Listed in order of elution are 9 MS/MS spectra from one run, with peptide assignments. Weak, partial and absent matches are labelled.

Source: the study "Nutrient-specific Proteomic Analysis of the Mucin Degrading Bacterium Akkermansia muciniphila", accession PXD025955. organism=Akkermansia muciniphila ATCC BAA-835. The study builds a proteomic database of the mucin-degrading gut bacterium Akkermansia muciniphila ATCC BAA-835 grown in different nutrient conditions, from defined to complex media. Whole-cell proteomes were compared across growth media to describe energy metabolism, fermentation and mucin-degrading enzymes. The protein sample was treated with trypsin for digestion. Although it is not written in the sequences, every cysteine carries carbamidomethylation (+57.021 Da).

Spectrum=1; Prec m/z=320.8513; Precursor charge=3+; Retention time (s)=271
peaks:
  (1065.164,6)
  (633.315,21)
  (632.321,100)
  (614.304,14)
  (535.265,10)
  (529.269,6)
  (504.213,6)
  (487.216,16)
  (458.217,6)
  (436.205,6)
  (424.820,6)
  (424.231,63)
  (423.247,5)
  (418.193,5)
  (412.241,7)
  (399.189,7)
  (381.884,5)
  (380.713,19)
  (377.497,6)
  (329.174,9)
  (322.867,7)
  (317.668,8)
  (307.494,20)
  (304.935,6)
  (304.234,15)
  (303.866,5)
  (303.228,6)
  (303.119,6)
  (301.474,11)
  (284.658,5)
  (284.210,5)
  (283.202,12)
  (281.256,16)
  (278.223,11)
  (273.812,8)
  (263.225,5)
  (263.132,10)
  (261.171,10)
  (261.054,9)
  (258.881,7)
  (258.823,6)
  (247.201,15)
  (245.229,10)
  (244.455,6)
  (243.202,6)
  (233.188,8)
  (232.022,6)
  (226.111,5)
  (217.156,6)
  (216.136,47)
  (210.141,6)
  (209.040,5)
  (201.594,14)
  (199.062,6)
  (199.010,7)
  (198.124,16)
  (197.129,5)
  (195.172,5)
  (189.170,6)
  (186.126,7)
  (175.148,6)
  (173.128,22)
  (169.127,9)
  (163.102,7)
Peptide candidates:
- ISKPVDSSK - 90%
Fragment annotation:
| m/z | ion |
|---|---|
| 436.205 | y4 |
| 535.265 | y5 |
| 632.321 | y6 |
| 380.713 | y7++ |
| 424.231 | y8++ |
| 216.136 | y2-H2O |
| 418.193 | y4-H2O |
| 614.304 | y6-H2O |
| 173.128 | a2 |
| 399.189 | internal-PVDS |

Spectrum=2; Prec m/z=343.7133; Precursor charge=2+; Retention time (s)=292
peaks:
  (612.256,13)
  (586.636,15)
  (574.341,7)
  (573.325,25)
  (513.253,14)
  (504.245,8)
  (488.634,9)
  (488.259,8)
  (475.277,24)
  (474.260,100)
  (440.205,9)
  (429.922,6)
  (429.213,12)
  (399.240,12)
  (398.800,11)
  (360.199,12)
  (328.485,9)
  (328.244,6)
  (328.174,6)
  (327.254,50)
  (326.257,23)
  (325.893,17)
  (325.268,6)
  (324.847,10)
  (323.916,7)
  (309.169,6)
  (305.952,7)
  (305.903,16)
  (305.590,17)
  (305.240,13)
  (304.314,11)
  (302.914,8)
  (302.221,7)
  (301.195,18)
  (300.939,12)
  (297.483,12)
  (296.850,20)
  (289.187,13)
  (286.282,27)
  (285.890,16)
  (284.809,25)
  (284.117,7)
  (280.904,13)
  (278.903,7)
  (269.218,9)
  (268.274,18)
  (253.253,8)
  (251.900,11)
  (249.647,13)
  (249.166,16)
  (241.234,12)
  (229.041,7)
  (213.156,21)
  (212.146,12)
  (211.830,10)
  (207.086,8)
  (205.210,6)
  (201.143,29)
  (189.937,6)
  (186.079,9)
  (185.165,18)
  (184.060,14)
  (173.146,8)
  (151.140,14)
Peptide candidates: no reliable match

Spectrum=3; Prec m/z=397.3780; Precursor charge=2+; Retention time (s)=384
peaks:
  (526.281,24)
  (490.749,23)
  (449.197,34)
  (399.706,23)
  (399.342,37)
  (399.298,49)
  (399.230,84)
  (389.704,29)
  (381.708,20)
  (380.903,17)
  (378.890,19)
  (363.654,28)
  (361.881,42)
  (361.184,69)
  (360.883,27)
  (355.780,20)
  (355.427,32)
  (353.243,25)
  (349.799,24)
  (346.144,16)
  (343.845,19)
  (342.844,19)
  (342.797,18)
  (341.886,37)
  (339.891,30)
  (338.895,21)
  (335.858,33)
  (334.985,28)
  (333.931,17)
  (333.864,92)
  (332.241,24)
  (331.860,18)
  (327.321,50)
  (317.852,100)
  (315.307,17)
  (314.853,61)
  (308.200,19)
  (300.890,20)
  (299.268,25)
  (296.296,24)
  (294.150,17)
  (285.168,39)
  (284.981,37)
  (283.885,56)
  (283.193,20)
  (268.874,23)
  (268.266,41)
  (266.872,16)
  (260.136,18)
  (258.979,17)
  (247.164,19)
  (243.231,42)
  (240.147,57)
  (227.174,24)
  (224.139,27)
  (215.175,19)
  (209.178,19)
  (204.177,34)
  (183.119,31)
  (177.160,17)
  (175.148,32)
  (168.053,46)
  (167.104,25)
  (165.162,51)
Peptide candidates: no reliable match

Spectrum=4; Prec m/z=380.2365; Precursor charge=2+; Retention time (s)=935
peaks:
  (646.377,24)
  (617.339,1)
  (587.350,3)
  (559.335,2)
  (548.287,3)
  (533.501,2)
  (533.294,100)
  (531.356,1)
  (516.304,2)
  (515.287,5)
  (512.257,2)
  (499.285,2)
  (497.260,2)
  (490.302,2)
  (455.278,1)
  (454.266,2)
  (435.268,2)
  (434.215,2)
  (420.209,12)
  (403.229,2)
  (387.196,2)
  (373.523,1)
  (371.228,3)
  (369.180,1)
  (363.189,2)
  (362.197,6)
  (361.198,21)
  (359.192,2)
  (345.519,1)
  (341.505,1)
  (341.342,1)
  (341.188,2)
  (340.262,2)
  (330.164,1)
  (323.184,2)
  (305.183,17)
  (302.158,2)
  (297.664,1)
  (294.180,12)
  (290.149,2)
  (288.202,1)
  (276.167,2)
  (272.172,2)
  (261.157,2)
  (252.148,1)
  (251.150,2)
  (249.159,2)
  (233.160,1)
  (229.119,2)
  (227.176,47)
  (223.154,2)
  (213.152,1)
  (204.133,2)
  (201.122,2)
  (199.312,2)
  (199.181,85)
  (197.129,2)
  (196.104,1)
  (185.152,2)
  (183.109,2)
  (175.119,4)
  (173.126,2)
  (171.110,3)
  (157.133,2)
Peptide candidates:
- LLLDGTK - 50%
- anything else - 50%
Fragment annotation:
| m/z | ion |
|---|---|
| 305.183 | y3 |
| 420.209 | y4 |
| 533.294 | y5 |
| 646.377 | y6 |
| 227.176 | b2 |
| 340.262 | b3 |
| 515.287 | y5-H2O |
| 199.181 | a2 |
| 371.228 | parent-H2O++ |
| 201.122 | internal-LD-CO |
| 229.119 | internal-LD |

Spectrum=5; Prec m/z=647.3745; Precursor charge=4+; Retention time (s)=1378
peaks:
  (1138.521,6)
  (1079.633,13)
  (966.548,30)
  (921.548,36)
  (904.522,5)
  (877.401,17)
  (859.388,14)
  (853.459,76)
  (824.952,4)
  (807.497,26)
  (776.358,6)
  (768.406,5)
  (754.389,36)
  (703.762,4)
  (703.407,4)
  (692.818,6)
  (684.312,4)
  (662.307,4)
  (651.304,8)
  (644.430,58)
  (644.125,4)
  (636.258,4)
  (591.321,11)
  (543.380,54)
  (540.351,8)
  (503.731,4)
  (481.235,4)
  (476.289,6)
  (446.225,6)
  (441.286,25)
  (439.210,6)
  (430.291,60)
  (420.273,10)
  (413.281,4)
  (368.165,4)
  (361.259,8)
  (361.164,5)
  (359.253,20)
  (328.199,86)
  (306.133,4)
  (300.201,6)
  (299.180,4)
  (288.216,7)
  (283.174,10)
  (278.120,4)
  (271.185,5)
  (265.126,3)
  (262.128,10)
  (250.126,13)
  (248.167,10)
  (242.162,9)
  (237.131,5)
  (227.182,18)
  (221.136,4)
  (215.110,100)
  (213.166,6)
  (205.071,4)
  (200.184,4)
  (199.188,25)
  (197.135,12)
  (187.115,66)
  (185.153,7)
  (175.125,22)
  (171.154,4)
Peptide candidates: none found

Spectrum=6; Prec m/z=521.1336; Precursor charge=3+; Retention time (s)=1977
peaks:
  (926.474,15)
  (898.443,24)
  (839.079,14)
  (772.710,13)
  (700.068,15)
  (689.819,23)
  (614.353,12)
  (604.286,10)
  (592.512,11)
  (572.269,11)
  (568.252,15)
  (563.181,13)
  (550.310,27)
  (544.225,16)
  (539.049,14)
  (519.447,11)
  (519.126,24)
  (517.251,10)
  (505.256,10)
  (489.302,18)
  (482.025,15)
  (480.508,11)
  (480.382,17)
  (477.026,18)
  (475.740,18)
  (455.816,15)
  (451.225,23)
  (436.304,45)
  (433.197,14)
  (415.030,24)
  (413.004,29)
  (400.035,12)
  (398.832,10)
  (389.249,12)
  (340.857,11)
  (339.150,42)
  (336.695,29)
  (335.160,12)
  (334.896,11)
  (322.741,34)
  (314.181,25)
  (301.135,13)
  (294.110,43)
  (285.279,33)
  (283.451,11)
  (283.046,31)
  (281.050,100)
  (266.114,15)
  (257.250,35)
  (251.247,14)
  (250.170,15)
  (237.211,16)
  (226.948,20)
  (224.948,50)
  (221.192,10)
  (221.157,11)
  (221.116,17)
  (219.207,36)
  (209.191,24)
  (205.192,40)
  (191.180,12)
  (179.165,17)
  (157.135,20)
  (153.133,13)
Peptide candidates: no peptide assigned

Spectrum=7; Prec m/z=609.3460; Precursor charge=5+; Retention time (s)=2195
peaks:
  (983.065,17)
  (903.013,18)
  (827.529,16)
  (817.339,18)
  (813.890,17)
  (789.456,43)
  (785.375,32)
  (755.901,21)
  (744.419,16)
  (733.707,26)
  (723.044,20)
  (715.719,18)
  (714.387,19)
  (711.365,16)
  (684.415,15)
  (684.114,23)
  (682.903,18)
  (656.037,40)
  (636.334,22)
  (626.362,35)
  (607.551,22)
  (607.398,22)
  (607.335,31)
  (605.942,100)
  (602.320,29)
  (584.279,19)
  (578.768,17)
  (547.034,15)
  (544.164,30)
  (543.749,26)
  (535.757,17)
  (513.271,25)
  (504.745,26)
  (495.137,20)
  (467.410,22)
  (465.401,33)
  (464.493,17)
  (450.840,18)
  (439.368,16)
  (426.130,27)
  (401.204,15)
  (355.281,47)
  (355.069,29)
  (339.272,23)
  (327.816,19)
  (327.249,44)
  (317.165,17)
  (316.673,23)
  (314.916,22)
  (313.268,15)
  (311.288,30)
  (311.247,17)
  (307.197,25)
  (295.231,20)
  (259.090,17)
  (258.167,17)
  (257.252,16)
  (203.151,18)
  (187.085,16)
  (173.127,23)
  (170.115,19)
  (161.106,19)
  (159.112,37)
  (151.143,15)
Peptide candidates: no peptide assigned

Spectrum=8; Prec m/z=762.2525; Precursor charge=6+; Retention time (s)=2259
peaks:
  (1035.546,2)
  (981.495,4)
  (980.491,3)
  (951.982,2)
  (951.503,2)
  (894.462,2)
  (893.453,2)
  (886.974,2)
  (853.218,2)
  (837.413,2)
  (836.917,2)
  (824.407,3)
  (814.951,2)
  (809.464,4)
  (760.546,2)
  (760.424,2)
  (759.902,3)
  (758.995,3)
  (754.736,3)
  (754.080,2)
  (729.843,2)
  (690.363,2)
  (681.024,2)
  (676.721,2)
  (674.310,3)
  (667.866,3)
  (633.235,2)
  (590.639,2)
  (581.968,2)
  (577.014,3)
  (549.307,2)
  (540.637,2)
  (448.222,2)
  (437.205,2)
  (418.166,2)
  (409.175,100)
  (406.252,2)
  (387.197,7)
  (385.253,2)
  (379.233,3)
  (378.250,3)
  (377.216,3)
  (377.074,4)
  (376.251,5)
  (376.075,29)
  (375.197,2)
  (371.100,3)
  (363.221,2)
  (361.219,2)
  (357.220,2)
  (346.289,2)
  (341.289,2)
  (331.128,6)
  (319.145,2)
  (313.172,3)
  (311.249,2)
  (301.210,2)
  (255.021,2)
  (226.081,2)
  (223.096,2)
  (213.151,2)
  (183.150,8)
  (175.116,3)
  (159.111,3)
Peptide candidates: unassigned

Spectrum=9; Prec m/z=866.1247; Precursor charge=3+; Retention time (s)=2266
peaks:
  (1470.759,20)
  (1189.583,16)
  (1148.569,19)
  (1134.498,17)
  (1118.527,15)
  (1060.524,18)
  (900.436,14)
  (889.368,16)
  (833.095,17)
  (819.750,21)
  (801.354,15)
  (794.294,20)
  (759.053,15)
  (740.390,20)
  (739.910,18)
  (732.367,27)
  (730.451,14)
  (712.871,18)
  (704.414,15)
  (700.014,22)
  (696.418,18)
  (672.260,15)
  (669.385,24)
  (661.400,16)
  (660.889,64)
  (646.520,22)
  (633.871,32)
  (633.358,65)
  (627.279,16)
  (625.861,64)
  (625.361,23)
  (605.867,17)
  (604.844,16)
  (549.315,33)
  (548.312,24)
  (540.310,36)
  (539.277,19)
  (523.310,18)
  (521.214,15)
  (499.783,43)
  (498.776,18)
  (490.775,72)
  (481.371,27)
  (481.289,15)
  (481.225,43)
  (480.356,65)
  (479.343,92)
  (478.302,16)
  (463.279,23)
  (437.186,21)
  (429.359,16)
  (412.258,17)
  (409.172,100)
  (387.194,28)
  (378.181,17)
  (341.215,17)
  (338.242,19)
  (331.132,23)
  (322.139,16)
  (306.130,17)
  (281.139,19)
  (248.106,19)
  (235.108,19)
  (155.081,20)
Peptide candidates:
- MPAIIAGAAIAVLGAAAYAVTGYM(+15.99)GEK - 60%
- anything else - 40%
Fragment annotation:
| m/z | ion |
|---|---|
| 322.139 | y5++ |
| 801.354 | y7 |
| 1134.498 | y10 |